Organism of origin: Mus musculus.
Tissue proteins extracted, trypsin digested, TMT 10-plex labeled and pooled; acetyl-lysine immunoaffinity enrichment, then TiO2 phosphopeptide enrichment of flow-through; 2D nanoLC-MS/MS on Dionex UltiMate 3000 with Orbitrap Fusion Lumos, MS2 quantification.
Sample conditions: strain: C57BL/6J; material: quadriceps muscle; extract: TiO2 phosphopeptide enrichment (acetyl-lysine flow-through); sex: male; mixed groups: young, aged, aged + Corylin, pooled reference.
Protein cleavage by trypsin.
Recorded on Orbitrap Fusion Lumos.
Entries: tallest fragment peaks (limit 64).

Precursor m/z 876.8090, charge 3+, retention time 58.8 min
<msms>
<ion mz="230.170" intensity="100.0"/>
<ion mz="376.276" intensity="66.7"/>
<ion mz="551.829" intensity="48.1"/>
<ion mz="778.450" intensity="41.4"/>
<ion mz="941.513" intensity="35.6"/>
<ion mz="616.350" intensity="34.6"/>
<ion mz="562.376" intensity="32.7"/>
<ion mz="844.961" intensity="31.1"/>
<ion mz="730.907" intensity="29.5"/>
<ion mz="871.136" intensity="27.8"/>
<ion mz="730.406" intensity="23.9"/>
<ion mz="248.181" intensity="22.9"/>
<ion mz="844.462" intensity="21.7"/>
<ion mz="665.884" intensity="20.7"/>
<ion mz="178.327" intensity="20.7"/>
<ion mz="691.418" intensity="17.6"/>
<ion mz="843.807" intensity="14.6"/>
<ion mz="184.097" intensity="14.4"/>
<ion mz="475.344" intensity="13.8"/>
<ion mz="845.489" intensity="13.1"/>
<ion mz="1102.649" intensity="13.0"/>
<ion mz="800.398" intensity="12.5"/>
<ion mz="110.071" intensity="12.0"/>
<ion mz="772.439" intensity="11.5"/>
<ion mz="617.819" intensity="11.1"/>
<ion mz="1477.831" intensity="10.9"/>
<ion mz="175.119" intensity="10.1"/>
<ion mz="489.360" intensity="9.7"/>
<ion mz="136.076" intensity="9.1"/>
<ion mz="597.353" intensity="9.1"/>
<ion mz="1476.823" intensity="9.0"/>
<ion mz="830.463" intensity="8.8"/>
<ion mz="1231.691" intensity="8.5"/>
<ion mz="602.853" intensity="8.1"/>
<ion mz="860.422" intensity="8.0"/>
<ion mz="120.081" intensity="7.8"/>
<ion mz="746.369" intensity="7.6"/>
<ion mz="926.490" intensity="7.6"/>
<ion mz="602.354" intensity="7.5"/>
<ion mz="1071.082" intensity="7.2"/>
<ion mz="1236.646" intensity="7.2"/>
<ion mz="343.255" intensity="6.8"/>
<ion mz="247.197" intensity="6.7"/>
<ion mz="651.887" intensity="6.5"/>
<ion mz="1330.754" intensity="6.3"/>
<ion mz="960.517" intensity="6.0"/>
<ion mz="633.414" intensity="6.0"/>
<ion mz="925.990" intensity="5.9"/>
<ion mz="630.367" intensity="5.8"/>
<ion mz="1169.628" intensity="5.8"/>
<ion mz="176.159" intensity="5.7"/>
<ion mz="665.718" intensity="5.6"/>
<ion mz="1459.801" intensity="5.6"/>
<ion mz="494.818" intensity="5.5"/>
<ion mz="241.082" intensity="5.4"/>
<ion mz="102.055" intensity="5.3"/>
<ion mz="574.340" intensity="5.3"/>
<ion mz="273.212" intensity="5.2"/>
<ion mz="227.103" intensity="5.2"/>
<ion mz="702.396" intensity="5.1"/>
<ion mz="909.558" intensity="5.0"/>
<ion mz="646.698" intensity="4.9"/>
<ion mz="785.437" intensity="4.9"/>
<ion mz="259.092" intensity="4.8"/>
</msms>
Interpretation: (+229.16)-LK(+229.16)GTEDEVEK(+100.02)YSESVK(+229.16) - 90%
Modified residues: a TMT 6/10/11-plex tag on the N-terminus, a TMT 6/10/11-plex tag on K2, succinylation on K10 and a TMT 6/10/11-plex tag on K16 | Formula: C107[13C]12H193N22[15N]3O40 | Explained intensity: 65% | Bonds covered: 11 of 15 | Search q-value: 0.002 | Order not shown by the fragments: K2-D6
Matched peaks:
m/z 102.055: E immonium
m/z 136.076: Y immonium
m/z 230.170: tag ion
m/z 343.255: b1
m/z 376.276: y1
m/z 475.344: y2
m/z 551.829: b6^2
m/z 562.376: y3
m/z 616.350: b7^2
m/z 665.884: b8^2
m/z 691.418: y4
m/z 730.406: b9^2
m/z 730.907: b9^2 13C
m/z 778.450: y5
m/z 844.462: b10^2
m/z 844.961: b10^2 13C
m/z 871.136: precursor-NH3^3
m/z 925.990: b11^2
m/z 926.490: b11^2 13C
m/z 941.513: y6
m/z 1102.649: b6
m/z 1169.628: y7
m/z 1231.691: b7
m/z 1330.754: b8
m/z 1459.801: b9